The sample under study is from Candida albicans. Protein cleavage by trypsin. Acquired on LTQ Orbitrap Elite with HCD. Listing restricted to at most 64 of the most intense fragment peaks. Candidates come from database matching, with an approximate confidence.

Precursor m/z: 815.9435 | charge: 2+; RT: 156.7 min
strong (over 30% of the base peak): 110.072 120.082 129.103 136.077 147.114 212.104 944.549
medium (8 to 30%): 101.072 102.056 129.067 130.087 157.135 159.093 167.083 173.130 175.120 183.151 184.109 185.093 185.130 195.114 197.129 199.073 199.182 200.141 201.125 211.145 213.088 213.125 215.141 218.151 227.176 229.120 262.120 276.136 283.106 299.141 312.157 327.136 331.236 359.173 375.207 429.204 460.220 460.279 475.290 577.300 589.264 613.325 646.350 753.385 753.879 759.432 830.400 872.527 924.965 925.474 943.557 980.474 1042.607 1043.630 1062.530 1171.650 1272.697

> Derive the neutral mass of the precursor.
1629.872 Da [(m/z − 1.00728) × 2].

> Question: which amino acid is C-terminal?
Lysine, K.

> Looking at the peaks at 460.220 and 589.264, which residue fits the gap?
The distance between the peaks is 129.044, which fits the residue mass of glutamate (E), 129.043.

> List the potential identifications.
{"PNFTEVALIADEIAK": "99%"}

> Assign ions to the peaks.
* 102.056 = E immonium
* 120.082 = F immonium
* 129.103 = y1-H2O
* 130.087 = y1-NH3
* 147.114 = y1
* 184.109 = a2
* 200.141 = y2-H2O
* 201.125 = y2-NH3
* 212.104 = b2
* 218.151 = y2
* 331.236 = y3
* 359.173 = b3
* 460.220 = b4
* 460.279 = y4
* 589.264 = b5
* 646.350 = y6
* 759.432 = y7
* 872.527 = y8
* 943.557 = y9
* 1042.607 = y10
* 1171.650 = y11
* 1272.697 = y12

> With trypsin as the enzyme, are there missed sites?
The peptide contains none.